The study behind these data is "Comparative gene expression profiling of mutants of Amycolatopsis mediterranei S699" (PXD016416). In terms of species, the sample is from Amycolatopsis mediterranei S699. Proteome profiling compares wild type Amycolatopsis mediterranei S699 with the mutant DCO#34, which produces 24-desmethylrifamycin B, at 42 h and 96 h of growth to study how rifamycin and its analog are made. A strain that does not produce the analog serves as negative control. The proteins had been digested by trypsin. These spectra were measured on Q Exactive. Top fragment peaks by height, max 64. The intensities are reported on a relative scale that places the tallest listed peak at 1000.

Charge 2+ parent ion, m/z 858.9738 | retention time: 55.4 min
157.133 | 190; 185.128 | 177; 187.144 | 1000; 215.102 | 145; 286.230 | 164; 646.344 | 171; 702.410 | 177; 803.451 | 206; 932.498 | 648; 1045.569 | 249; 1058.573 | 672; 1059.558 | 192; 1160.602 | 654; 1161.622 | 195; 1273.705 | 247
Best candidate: ALATSLDIETVSDLLR
Conf.: probable, 90%
Alternative assignments: none close
PTMs: none; Chemical formula: C74H129N19O27; Precursor mass error: +1.5 ppm; Intensity explained: 50%; Cleavages seen: 7 of 15; Precursor neutral mass: 1715.933 Da; Order not fixed by the main ion series: A1-L2, A3-S5, V11-R16
Matched peaks: 1160.602 (y10), 932.498 (y8), 1045.569 (y9), 1273.705 (y11), 803.451 (y7), 157.133 (a2), 702.410 (y6), 185.128 (b2)